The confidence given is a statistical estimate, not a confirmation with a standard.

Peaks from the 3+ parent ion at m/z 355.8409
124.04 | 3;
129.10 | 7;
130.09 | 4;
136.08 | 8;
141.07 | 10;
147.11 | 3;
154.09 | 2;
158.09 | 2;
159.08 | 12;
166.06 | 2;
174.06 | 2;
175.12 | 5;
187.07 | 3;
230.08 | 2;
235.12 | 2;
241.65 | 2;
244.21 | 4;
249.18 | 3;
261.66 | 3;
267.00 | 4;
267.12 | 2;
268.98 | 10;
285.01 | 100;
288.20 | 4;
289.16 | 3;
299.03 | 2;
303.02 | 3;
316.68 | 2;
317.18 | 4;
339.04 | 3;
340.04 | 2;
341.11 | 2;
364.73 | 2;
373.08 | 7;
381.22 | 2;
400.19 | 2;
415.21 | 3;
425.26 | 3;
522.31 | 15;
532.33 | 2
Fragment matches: 158.09: y_1-NH3, 159.08: a_2, 175.12: y_1, 187.07: b_2, 261.66: y_4(2+), 288.20: y_2, 317.18: y_5-NH3(2+), 425.26: y_3, 522.31: y_4
What it could be:
  GENDQPHLR (confident)
Modified residues: none
Formula: C43H68N16O16
Calculated mass: 1064.4999 Da
Precursor error: +0.9 ppm
Matched intensity: 20%
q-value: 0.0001
Protein: Antigenic protein P1 (EHI_015380, P20302)
Position in protein: 455-463

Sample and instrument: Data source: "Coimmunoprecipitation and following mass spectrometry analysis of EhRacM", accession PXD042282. The sample material stems from Entamoeba histolytica HM-1:IMSS. Sample conditions: strain: HM-1:IMSS; material: trophozoites; genotype: HA-EhRacM overexpression; treatment: DSP crosslinking; medium: BIS medium; extract: anti-HA co-immunoprecipitation eluate. The protease here was trypsin. Data were collected on Orbitrap Fusion Lumos.